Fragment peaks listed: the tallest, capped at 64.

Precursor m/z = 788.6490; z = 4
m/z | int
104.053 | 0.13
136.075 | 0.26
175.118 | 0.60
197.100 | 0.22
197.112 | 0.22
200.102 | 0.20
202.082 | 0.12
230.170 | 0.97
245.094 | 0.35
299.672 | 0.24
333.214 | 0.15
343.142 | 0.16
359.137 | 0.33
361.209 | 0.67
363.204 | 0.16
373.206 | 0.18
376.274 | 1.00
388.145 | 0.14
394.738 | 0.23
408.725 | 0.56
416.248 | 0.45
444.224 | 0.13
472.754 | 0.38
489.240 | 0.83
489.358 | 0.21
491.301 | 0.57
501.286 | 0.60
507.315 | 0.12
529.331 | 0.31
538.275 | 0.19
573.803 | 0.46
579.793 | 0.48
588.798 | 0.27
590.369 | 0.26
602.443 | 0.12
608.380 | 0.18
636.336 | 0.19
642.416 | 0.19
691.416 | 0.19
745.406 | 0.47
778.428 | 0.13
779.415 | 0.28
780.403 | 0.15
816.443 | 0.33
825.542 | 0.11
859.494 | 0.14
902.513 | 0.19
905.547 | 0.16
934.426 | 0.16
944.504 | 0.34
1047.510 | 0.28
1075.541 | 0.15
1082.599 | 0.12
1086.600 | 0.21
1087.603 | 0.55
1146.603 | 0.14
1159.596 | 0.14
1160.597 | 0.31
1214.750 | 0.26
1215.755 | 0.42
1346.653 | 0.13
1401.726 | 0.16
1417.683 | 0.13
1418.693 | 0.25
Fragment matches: 376.274 y1 +K(+229.16), 491.301 y2 +D, 590.369 y3 +V, 691.416 y4 +T, 394.738 y5(2+) +P, 902.513 y6 +N, 1146.603 y8 +PM(+15.99), 573.803 y8(2+), 501.286 b3 +(+229.16)-EAA, 745.406 b5 +PF, 816.443 b6 +A, 944.504 b7 +Q, 1075.541 b8 +M, 1082.599 y8-CH4SO, 359.137 internal PM(+15.99)N, 388.145 internal NSAD, 444.224 internal PFAQ, 104.053 imm. M, 230.170 whole tag
Best hit: (+229.16)-EAAPFAQMTLESINSADPM(+15.99)NPTVDK(+229.16) - 99%
Formula: C130[13C]8H221N31[15N]2O46S2; Error: +1.6 ppm; Share of listed intensity explained: 36%; Cleavages seen: 12 of 24; Observed mass: 3150.567 Da
Apparently also in the isolation window: (+229.16)-WILSELDNAER [z=2] - 175.118 y1, 489.240 y4, 529.331 b2, 642.416 b3, 1086.600 b7, 1159.596 y10

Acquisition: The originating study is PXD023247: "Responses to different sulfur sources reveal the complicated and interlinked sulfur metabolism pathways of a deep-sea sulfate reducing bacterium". Derived from Oceanidesulfovibrio marinus. Conditions of this sample: run type: fraction series; strain: CS1; material: cells. Proteolysis: trypsin. Which instrument and fragmentation? Q Exactive Plus and HCD.